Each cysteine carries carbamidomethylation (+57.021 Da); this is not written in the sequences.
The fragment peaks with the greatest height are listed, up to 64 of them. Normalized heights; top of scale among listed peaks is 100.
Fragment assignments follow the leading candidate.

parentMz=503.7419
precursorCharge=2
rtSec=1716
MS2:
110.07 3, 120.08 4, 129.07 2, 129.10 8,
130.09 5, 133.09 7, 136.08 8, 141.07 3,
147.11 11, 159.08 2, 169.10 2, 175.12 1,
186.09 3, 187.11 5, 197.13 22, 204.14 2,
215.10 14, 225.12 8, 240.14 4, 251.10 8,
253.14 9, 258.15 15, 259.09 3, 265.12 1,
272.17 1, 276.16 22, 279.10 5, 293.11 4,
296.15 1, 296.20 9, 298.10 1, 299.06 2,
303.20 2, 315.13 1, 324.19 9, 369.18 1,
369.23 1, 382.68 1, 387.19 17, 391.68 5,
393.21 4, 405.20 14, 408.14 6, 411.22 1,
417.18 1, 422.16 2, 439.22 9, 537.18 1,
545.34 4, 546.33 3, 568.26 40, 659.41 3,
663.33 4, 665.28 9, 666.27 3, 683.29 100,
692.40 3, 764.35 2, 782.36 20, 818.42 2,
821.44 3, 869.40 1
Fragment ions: [(147.11, "y1"), (276.16, "y2"), (405.20, "y3"), (568.26, "y4"), (683.29, "y5"), (782.36, "y6"), (391.68, "y6^2"), (225.12, "b2"), (324.19, "b3"), (439.22, "b4"), (129.10, "y1-H2O"), (130.09, "y1-NH3"), (258.15, "y2-H2O"), (387.19, "y3-H2O"), (665.28, "y5-H2O"), (666.27, "y5-NH3"), (764.35, "y6-H2O"), (382.68, "y6-H2O^2"), (197.13, "a2"), (296.20, "a3"), (187.11, "internal-VD-CO"), (215.10, "internal-VD"), (251.10, "internal-DY-CO"), (259.09, "internal-EE"), (265.12, "internal-YE-CO"), (279.10, "internal-DY"), (293.11, "internal-YE"), (408.14, "internal-DYE"), (422.16, "internal-YEE"), (537.18, "internal-DYEE"), (136.08, "Imm-Y")]
Proposed sequence: [Gln->pyro-Glu]-QLVDYEEK, 99%
Modifications: cyclisation to pyroglutamate on the N-terminus; Theoretical neutral mass: 1005.4655 Da; Share of listed intensity explained: 82%; Measured neutral mass: 1005.469 Da; Stretches of unproven order: Q1-L2

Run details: Sample source (organism): Homo sapiens. Protease: trypsin. Fragmentation used: HCD.